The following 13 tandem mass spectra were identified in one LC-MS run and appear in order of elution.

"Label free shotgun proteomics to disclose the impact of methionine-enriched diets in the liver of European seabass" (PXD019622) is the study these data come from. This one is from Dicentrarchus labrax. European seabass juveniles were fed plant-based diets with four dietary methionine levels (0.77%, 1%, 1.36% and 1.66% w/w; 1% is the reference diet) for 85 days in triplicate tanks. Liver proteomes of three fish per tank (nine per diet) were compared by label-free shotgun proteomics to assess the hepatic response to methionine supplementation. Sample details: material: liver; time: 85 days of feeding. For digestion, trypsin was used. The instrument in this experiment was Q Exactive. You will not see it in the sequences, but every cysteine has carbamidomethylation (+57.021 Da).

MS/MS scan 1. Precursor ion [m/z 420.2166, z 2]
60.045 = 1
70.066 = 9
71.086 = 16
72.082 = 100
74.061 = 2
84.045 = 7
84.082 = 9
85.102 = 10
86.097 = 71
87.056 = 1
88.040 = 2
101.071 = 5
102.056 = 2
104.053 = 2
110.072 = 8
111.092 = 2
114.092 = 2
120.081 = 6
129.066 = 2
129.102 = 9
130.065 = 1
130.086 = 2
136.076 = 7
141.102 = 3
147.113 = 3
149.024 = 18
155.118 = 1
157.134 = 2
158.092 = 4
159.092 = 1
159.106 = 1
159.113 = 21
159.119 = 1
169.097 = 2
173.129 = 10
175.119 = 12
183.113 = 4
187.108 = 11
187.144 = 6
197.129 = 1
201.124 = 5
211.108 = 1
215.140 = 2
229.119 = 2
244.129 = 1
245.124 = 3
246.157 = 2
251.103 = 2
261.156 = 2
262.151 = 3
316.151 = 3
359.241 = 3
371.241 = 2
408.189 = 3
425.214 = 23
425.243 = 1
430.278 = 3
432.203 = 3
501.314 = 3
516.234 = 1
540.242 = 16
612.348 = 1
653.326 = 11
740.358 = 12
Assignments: [(175.119, "y1"), (262.151, "y2"), (425.214, "y3"), (540.242, "y4"), (653.326, "y5"), (740.358, "y6"), (187.108, "b2"), (158.092, "y1-NH3"), (245.124, "y2-NH3"), (408.189, "y3-NH3"), (169.097, "b2-H2O"), (159.113, "a2"), (173.129, "int. SL-CO"), (183.113, "int. SL-H2O"), (201.124, "int. SL"), (229.119, "int. LD"), (251.103, "int. YS"), (316.151, "int. SLD"), (60.045, "Imm-S"), (72.082, "Imm-V"), (86.097, "Imm-L/I"), (88.040, "Imm-D"), (136.076, "Imm-Y")]
Peptide: VSLDYSR
How sure: near certain
Likely also present: KEEELQAALAR (3+, m/z 419.90): y2 246.157, y3 359.241, y4 430.278, y5 501.314, b4 516.234

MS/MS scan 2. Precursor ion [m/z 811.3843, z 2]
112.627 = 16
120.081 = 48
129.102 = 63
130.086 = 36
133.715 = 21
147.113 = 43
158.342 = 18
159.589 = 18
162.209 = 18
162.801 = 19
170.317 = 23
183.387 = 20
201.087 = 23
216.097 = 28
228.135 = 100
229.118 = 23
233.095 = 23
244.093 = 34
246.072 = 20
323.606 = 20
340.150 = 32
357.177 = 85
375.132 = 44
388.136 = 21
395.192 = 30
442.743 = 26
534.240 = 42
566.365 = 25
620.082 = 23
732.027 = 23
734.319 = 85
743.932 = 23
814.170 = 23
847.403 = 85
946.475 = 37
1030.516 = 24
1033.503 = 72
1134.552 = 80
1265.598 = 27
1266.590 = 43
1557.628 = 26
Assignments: [(147.113, "y1"), (534.240, "y4"), (734.319, "y6"), (847.403, "y7"), (946.475, "y8"), (1033.503, "y9"), (1134.552, "y10"), (1265.598, "y11"), (228.135, "b2"), (357.177, "b3"), (129.102, "y1-H2O"), (130.086, "y1-NH3"), (340.150, "b3-NH3"), (201.087, "int. AE"), (216.097, "int. NE-CO"), (233.095, "int. MT"), (244.093, "int. NE"), (375.132, "int. NEM"), (388.136, "int. EEE")]
Peptide: INEMTSVLAEEEEK
How sure: near certain

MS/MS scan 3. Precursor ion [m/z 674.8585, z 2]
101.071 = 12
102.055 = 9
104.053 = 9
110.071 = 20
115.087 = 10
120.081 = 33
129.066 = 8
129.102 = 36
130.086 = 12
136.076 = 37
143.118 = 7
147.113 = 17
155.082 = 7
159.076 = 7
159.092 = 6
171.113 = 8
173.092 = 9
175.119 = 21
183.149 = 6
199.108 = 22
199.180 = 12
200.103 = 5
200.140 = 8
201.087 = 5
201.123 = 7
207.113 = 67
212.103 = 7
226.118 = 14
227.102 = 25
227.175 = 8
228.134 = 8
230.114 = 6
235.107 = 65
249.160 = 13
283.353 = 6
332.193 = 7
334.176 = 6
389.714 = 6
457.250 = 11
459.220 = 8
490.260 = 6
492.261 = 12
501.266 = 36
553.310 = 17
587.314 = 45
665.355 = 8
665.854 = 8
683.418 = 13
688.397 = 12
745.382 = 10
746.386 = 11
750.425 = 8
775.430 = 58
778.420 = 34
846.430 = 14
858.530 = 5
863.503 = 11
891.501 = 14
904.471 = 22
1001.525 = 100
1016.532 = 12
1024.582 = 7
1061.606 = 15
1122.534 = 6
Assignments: [(175.119, "y1"), (688.397, "y6"), (775.430, "y7"), (904.471, "y8"), (1001.525, "y9"), (501.266, "y9++"), (235.107, "b2"), (492.261, "y9-H2O++"), (207.113, "a2"), (665.854, "p-H2O++"), (159.076, "int. GT"), (199.108, "int. PE-CO"), (199.180, "int. II-CO"), (227.102, "int. PE"), (227.175, "int. II"), (102.055, "Imm-E"), (120.081, "Imm-F")]
Peptide: SFIPESGTEIIR
How sure: near certain

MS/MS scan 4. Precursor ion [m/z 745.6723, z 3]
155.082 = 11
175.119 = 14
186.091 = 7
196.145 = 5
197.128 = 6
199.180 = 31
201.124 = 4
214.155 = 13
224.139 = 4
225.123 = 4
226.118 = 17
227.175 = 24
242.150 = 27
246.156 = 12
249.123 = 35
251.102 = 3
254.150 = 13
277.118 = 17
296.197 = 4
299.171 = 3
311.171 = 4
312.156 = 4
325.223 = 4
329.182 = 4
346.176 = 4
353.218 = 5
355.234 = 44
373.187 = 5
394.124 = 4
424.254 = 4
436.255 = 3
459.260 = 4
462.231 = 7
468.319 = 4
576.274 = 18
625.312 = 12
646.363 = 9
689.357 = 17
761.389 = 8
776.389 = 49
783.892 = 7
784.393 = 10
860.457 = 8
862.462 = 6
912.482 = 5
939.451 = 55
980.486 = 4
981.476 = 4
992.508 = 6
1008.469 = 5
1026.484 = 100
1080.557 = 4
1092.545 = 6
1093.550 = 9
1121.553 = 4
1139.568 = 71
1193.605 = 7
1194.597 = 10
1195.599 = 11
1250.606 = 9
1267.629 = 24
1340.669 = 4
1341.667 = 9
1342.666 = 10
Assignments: [(175.119, "y1"), (646.363, "y5"), (761.389, "y6"), (860.457, "y7"), (1092.545, "y9"), (1193.605, "y10"), (1340.669, "y11"), (277.118, "b2"), (249.123, "a2")]
Peptide: FEYDDPQFTTMVDQTNKR
How sure: very likely

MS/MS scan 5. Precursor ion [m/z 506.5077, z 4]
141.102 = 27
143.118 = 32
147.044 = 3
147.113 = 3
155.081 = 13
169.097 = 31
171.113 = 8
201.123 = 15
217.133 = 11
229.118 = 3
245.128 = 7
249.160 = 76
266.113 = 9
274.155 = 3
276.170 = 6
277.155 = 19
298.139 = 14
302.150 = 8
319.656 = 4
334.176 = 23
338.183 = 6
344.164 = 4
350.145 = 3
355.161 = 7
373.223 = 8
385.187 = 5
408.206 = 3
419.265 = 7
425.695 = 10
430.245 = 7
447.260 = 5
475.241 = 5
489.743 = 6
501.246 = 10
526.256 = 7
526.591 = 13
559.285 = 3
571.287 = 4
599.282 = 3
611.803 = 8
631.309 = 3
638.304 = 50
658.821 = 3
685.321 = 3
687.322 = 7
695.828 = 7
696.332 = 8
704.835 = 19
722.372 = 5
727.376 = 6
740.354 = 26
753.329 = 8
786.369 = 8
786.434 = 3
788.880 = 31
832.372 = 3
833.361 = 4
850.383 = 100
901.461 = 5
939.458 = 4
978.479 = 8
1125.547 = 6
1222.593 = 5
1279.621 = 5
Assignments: [(338.183, "y2"), (501.246, "y3"), (638.304, "y4"), (319.656, "y4++"), (753.329, "y5"), (850.383, "y6"), (425.695, "y6++"), (978.479, "y7"), (489.743, "y7++"), (1125.547, "y8"), (1222.593, "y9"), (611.803, "y9++"), (408.206, "y9+++"), (1279.621, "y10"), (704.835, "y11++"), (740.354, "y12++"), (788.880, "y13++"), (526.256, "y13+++"), (277.155, "b2"), (334.176, "b3"), (447.260, "b4"), (832.372, "y6-H2O"), (833.361, "y6-NH3"), (631.309, "y10-H2O++"), (695.828, "y11-H2O++"), (249.160, "a2"), (419.265, "a4"), (141.102, "int. PA-CO"), (143.118, "int. LG-CO"), (155.081, "int. GP"), (169.097, "int. PA"), (171.113, "int. LG"), (217.133, "int. PF-CO"), (245.128, "int. PF"), (276.170, "int. FK"), (298.139, "int. PAE"), (302.150, "int. GPF"), (350.145, "int. PDH"), (355.161, "int. PAEG"), (373.223, "int. PFK"), (430.245, "int. GPFK"), (599.282, "int. PAEGPF"), (526.591, "y13+++ M+1"), (696.332, "y11-H2O++ M+1")]
Peptide: YLGLPAEGPFKPDHYRY
How sure: near certain

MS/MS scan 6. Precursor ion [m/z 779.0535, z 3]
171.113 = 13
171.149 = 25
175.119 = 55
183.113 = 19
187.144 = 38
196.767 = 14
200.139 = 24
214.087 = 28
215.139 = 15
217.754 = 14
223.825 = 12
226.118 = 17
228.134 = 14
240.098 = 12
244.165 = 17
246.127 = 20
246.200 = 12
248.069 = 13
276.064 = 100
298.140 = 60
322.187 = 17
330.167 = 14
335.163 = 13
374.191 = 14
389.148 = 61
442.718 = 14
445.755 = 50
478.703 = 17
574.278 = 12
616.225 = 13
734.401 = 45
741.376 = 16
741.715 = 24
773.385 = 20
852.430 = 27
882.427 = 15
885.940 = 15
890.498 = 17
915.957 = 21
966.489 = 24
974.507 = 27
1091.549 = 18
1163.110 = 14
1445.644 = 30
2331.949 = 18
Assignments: [(175.119, "y1"), (734.401, "y6"), (890.498, "y7"), (445.755, "y7++"), (276.064, "b2"), (389.148, "b3"), (1445.644, "b12"), (915.957, "y15-NH3++"), (248.069, "a2")]
Peptide: DCIVQLCTSRPDRPMAFLR
How sure: very likely

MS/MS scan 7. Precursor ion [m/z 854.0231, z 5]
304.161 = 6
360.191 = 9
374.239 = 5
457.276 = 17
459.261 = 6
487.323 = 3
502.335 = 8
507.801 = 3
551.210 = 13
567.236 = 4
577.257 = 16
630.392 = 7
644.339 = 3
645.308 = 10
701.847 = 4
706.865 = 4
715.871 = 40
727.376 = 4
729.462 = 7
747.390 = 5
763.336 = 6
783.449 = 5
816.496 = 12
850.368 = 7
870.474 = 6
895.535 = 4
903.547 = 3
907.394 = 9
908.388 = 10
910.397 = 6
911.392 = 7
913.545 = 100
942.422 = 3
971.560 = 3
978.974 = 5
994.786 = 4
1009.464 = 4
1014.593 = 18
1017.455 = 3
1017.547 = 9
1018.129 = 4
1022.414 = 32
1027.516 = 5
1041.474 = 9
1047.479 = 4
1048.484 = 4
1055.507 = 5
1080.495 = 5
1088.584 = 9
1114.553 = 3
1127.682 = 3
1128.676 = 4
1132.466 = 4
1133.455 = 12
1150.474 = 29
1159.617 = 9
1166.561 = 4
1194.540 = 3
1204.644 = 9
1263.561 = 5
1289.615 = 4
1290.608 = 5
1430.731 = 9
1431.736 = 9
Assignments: [(502.335, "y4"), (630.392, "y5"), (729.462, "y6"), (816.496, "y7"), (913.545, "y8"), (457.276, "y8++"), (1014.593, "y9"), (507.801, "y9++"), (1127.682, "y10"), (1048.484, "b20++"), (1166.561, "b22++"), (895.535, "y8-H2O"), (577.257, "b11-NH3++"), (1128.676, "y10 M+1")]
Peptide: ACDSGTILQHSVNRPDSSGIHVSVTCSDSALTPSVQTLLR
How sure: very likely

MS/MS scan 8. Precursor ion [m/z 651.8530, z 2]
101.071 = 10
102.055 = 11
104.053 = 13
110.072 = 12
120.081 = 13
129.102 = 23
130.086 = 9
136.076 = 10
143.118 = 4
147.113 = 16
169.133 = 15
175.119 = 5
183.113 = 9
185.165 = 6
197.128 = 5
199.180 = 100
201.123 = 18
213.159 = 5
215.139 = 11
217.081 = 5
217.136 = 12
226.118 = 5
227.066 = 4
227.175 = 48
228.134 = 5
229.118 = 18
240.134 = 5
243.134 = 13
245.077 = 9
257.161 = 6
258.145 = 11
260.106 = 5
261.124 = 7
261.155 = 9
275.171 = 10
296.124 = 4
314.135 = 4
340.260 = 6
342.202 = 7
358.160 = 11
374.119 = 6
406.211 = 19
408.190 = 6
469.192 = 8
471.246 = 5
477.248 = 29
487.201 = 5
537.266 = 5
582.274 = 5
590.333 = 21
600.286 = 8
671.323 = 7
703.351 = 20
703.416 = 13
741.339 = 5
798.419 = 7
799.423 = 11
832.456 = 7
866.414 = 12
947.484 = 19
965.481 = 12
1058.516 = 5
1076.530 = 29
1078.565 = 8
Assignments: [(147.113, "y1"), (275.171, "y2"), (406.211, "y3"), (477.248, "y4"), (590.333, "y5"), (703.416, "y6"), (832.456, "y7"), (947.484, "y8"), (1076.530, "y9"), (227.175, "b2"), (471.246, "b4"), (600.286, "b5"), (129.102, "y1-H2O"), (130.086, "y1-NH3"), (257.161, "y2-H2O"), (258.145, "y2-NH3"), (1058.516, "y9-H2O"), (582.274, "b5-H2O"), (199.180, "a2"), (215.139, "int. LE-CO"), (217.081, "int. ED-CO"), (227.066, "int. ED-H2O"), (243.134, "int. LE"), (245.077, "int. ED"), (260.106, "int. MQ"), (358.160, "int. LED"), (374.119, "int. EDE"), (487.201, "int. LEDE"), (101.071, "Imm-Q"), (102.055, "Imm-E"), (104.053, "Imm-M")]
Peptide: LLEDELLAMQK
How sure: near certain

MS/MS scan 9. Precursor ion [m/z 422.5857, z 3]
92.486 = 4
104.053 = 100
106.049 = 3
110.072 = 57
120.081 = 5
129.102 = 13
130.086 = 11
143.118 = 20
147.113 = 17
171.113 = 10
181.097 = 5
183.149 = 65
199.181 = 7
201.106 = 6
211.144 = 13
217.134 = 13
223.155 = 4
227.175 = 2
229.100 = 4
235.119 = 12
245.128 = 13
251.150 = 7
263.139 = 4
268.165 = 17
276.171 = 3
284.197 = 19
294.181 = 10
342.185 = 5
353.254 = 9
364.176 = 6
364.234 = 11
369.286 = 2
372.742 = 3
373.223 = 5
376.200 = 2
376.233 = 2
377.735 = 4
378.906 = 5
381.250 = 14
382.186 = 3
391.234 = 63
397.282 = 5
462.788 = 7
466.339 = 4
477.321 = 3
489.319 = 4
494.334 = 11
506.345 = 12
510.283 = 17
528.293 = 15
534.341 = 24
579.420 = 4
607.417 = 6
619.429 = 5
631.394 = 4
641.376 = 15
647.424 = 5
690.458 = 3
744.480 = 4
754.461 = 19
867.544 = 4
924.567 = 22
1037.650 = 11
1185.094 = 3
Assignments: [(147.113, "y1"), (294.181, "y2"), (391.234, "y3"), (528.293, "y4"), (641.376, "y5"), (754.461, "y6"), (377.735, "y6++"), (867.544, "y7"), (924.567, "y8"), (462.788, "y8++"), (1037.650, "y9"), (378.906, "y10+++"), (229.100, "b2"), (342.185, "b3"), (129.102, "y1-H2O"), (130.086, "y1-NH3"), (276.171, "y2-H2O"), (373.223, "y3-H2O"), (510.283, "y4-H2O"), (201.106, "a2"), (143.118, "int. LG-CO"), (171.113, "int. LG"), (183.149, "int. PL-CO"), (199.181, "int. LL-CO"), (211.144, "int. PL"), (217.134, "int. PF-CO"), (223.155, "int. LH-CO"), (227.175, "int. LL"), (235.119, "int. HP"), (245.128, "int. PF"), (251.150, "int. LH"), (268.165, "int. PLG"), (284.197, "int. LGL"), (364.234, "int. LLH"), (381.250, "int. PLGL"), (382.186, "int. HPF"), (397.282, "int. LGLL"), (477.321, "int. LLLH"), (494.334, "int. PLGLL"), (607.417, "int. PLGLLL"), (104.053, "Imm-M"), (110.072, "Imm-H"), (120.081, "Imm-F")]
Peptide: MPLGLLLHPFK
How sure: near certain

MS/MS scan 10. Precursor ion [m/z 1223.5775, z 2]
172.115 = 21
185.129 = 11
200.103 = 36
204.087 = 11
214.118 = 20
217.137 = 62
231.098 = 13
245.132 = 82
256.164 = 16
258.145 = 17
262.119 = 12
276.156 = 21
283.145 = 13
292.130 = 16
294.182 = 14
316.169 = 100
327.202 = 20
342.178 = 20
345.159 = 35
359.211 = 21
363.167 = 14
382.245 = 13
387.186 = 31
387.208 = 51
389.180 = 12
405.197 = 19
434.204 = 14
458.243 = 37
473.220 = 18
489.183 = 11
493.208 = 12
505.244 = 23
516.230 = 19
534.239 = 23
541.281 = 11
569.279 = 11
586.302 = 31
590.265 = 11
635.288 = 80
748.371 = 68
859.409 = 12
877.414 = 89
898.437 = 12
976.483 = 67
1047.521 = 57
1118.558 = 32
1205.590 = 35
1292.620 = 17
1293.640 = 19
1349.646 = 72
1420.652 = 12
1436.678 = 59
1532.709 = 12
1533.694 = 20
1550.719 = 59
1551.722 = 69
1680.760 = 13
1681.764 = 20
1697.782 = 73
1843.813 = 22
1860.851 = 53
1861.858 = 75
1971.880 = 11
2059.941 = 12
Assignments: [(276.156, "y2"), (405.197, "y3"), (534.239, "y4"), (635.288, "y5"), (748.371, "y6"), (877.414, "y7"), (976.483, "y8"), (1047.521, "y9"), (1118.558, "y10"), (1205.590, "y11"), (1292.620, "y12"), (1349.646, "y13"), (1436.678, "y14"), (1550.719, "y15"), (1697.782, "y16"), (1860.851, "y17"), (2059.941, "y19"), (245.132, "b2"), (316.169, "b3"), (387.208, "b4"), (458.243, "b5"), (586.302, "b6"), (258.145, "y2-H2O"), (387.186, "y3-H2O"), (516.230, "y4-H2O"), (859.409, "y7-H2O"), (1532.709, "y15-H2O"), (1533.694, "y15-NH3"), (1843.813, "y17-NH3"), (1971.880, "y18-NH3"), (569.279, "b6-NH3"), (1551.722, "b16-H2O"), (1680.760, "b17-H2O"), (1681.764, "b17-NH3"), (217.137, "a2"), (359.211, "a4"), (185.129, "int. IA"), (200.103, "int. AQ"), (214.118, "int. AAA"), (231.098, "int. TE"), (256.164, "int. IAA"), (262.119, "int. FN"), (292.130, "int. QY"), (327.202, "int. IAAA"), (342.178, "int. AAAQ"), (363.167, "int. AQY"), (434.204, "int. AAQY"), (489.183, "int. TEEE"), (1861.858, "y17 M+1")]
Peptide: MIAAAQYFNSGSSAAVELTEEEK
How sure: near certain

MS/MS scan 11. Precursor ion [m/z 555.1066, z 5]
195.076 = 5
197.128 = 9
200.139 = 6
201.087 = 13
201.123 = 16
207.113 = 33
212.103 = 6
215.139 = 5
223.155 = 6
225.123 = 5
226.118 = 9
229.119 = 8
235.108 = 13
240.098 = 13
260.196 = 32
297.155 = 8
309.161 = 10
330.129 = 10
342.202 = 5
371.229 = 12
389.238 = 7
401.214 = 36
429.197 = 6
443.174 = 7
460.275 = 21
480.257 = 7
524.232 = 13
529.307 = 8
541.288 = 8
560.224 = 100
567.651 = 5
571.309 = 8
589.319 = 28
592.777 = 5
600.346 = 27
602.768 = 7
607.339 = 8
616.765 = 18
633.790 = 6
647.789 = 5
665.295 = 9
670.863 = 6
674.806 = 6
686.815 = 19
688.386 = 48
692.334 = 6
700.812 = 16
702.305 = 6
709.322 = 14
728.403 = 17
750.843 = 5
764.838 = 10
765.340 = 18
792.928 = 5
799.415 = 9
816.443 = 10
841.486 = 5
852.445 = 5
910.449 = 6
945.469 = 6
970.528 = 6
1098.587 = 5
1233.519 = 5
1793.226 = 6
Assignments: [(401.214, "y3"), (529.307, "y4"), (600.346, "y5"), (728.403, "y6"), (841.486, "y7"), (970.528, "y8"), (1098.587, "y9"), (670.863, "y11++"), (541.288, "y9-NH3++"), (240.098, "b2-NH3"), (480.257, "b4-H2O"), (309.161, "b5-H2O++"), (945.469, "b8-NH3")]
Peptide: QQQLHIVDLLDKEIQELQAKPER
How sure: very likely

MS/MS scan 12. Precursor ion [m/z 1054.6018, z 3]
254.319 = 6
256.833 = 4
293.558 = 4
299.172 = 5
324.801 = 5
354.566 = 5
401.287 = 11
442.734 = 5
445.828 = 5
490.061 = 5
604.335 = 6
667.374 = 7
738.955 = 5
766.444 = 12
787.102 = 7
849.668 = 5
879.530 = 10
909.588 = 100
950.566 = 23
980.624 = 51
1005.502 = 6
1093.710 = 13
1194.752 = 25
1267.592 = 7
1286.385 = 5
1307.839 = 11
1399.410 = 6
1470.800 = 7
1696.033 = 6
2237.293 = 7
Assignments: [(401.287, "y3"), (909.588, "y8"), (980.624, "y9"), (1093.710, "y10"), (1194.752, "y11"), (1307.839, "y12"), (667.374, "b6"), (766.444, "b7"), (879.530, "b8"), (950.566, "b9"), (299.172, "int. AQV")]
Peptide: KPEIAQVIAPYSATGAEQLTLAPGQLILIR
How sure: very likely

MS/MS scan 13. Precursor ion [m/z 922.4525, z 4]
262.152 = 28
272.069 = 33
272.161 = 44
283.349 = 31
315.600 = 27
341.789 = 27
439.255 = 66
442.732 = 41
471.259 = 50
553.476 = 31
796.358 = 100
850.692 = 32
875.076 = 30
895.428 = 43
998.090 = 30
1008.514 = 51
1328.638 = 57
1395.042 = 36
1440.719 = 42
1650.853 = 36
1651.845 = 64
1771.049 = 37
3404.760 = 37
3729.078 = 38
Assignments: [(262.152, "y2"), (796.358, "y6"), (895.428, "y7"), (1008.514, "y8"), (1440.719, "y12"), (1650.853, "y14"), (272.161, "b3"), (471.259, "b5"), (439.255, "int. PLLD"), (1651.845, "y14 M+1")]
Peptide: SALAQPQMMVVSDTAEMFVPLLDGFLVNYQESR
How sure: very likely